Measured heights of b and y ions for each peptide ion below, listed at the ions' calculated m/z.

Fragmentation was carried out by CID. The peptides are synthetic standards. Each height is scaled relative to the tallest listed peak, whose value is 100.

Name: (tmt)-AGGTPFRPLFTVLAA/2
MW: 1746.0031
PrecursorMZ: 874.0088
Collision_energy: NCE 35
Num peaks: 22
301.207 1 b1
358.229 1 b2
415.250 2 b3
458.764 2 b7++
516.298 5 b4
563.832 2 b9++
637.366 3 b10++
687.890 22 b11++
723.909 13 y14++
737.424 39 b12++
760.419 2 b6
793.966 100 b13++
829.485 55 b14++
831.497 3 y8
916.520 4 b7
987.599 1 y9
1231.720 8 y11
1273.725 2 b10
1374.773 2 b11
1389.789 1 y13
1446.810 4 y14
1473.842 4 b12

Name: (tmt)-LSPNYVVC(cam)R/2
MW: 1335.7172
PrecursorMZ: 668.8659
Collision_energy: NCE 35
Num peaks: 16
335.150 3 y2
343.254 53 b1
430.286 48 b2
434.218 5 y3
454.226 1 y7++
497.742 3 y8++
533.286 7 y4
641.382 30 b4
696.350 11 y5
804.445 22 b5
810.393 5 y6
903.514 46 b6
907.445 69 y7
994.477 100 y8
1002.582 40 b7
1162.613 21 b8

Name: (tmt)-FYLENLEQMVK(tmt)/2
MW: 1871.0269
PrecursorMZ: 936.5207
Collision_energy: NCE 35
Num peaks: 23
376.276 80 y1
377.239 51 b1
475.344 37 y2
540.302 61 b2
606.385 44 y3
610.331 1 y8++
653.386 56 b3
666.873 2 y9++
734.443 64 y4
748.405 4 y10++
782.429 86 b4
863.486 66 y5
896.472 62 b5
976.570 35 y6
1009.556 59 b6
1090.613 80 y7
1138.598 76 b7
1219.655 63 y8
1266.657 48 b8
1332.740 49 y9
1397.697 46 b9
1495.803 62 y10
1496.766 100 b10

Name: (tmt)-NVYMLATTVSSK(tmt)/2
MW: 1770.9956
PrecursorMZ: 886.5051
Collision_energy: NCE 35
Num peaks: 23
344.213 32 b1
376.276 17 y1
443.282 44 b2
461.774 1 y7++
463.308 21 y2
550.340 61 y3
606.345 59 b3
649.408 33 y4
737.385 77 b4
750.456 41 y5
850.469 82 b5
851.504 91 y6
921.507 61 b6
922.541 100 y7
1022.554 27 b7
1035.625 54 y8
1123.602 6 b8
1166.665 40 y9
1222.670 4 b9
1309.702 8 b10
1329.729 53 y10
1396.734 1 b11
1428.797 12 y11

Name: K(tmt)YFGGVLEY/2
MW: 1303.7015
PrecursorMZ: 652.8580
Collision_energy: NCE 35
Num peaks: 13
311.124 3 y2
424.208 6 y3
441.258 8 b6++
497.800 19 b7++
521.328 5 b2
562.321 100 b8++
637.319 3 y6
668.397 4 b3
725.418 2 b4
782.440 2 b5
784.388 3 y7
881.508 20 b6
994.592 18 b7

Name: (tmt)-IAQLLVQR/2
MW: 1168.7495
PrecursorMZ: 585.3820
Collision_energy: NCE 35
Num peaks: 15
175.119 7 y1
303.178 3 y2
314.711 1 y5++
343.254 27 b1
402.246 6 y3
414.291 16 b2
515.330 12 y4
542.350 37 b3
628.414 16 y5
655.434 59 b4
756.473 23 y6
768.518 78 b5
827.510 100 y7
867.586 51 b6
995.645 28 b7

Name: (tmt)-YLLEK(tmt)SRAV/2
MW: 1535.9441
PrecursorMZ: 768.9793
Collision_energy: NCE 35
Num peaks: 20
345.224 3 y3
393.234 33 b1
395.261 8 y5++
432.257 7 y4
506.318 31 b2
516.324 3 y7++
553.355 8 b5++
572.866 9 y8++
596.871 6 b6++
619.402 20 b3
674.921 100 b7++
710.440 65 b8++
748.444 67 b4
789.514 45 y5
918.557 24 y6
1031.641 33 y7
1105.702 8 b5
1144.725 34 y8
1192.734 3 b6
1348.835 1 b7

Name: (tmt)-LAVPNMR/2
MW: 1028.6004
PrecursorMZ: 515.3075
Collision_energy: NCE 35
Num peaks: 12
175.119 22 y1
306.159 5 y2
343.254 42 b1
344.184 5 y6++
414.291 100 b2
420.202 1 y3
513.360 6 b3
517.255 20 y4
616.324 18 y5
687.361 56 y6
724.456 35 b5
855.496 37 b6

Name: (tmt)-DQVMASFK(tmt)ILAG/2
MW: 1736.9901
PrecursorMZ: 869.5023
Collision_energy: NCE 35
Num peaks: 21
345.197 13 b1
473.256 12 b2
572.324 14 b3
583.844 1 y9++
633.378 1 y10++
683.384 53 b8++
697.407 4 y11++
703.365 16 b4
730.502 10 y5
739.926 78 b9++
774.402 15 b5
796.468 100 b10++
831.986 67 b11++
877.571 3 y6
964.603 8 y7
1008.502 3 b7
1035.640 9 y8
1166.681 15 y9
1265.749 5 y10
1365.760 2 b8
1393.807 9 y11

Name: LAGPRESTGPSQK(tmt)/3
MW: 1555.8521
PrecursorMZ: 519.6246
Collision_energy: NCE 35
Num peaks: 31
185.128 8 b2
242.150 4 b3
248.156 8 b5++
252.671 6 y2++
296.187 2 y3++
339.203 1 b4
344.713 51 y4++
356.193 3 b7++
373.224 36 y5++
376.276 70 y1
406.717 3 b8++
423.748 9 y6++
435.227 21 b9++
467.264 3 y7++
483.754 12 b10++
495.304 8 b5
504.334 62 y2
527.270 17 b11++
531.785 2 y8++
591.366 60 y3
609.836 5 y9++
624.346 3 b6
658.362 13 y10++
686.873 100 y11++
688.419 23 y4
711.378 17 b7
722.391 18 y12++
745.441 3 y5
812.426 27 b8
869.448 59 b9
1053.532 3 b11

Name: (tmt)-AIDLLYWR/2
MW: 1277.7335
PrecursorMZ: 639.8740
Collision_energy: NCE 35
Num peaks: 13
301.207 11 b1
361.198 3 y2
414.291 7 b2
489.774 7 y7++
524.262 5 y3
529.318 100 b3
642.402 5 b4
750.430 98 y5
755.486 31 b5
865.457 10 y6
918.550 33 b6
978.541 10 y7
1104.629 7 b7

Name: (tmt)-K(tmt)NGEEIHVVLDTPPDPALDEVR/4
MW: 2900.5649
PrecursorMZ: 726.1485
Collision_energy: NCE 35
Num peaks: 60
274.187 3 y2
294.218 1 b1++
351.693 2 y6++
400.219 4 y7++
403.230 2 y3
422.912 13 b7+++
444.271 2 b4++
455.935 17 b8+++
457.733 3 y8++
488.957 25 b9+++
506.259 3 y9++
508.792 4 b5++
518.257 3 y4
526.652 15 b10+++
554.785 100 y10++
564.994 20 b11+++
565.335 42 b6++
587.428 4 b1
591.644 2 y16+++
598.677 21 b12+++
605.309 7 y11++
629.339 1 y17+++
631.341 26 y5
633.864 18 b7++
662.823 9 y12++
663.379 6 b14+++
672.353 4 y18+++
683.398 15 b8++
701.471 16 b2
702.378 11 y6
715.367 10 y19+++
732.932 12 b9++
734.374 5 y20+++
757.751 2 b17+++
758.492 4 b3
768.899 2 y14++
772.389 2 y21+++
789.474 12 b10++
795.446 3 b18+++
799.431 19 y7
818.433 1 y15++
833.788 3 b19+++
846.988 13 b11++
876.802 2 b20+++
886.963 2 y16++
887.535 4 b4
897.512 51 b12++
909.825 6 b21+++
914.458 4 y8
943.505 3 y17++
946.038 3 b13++
994.565 2 b14++
1011.511 30 y9
1016.578 2 b5
1052.078 3 b15++
1108.563 27 y10
1129.662 1 b6
1209.611 3 y11
1324.638 3 y12
1437.722 1 y13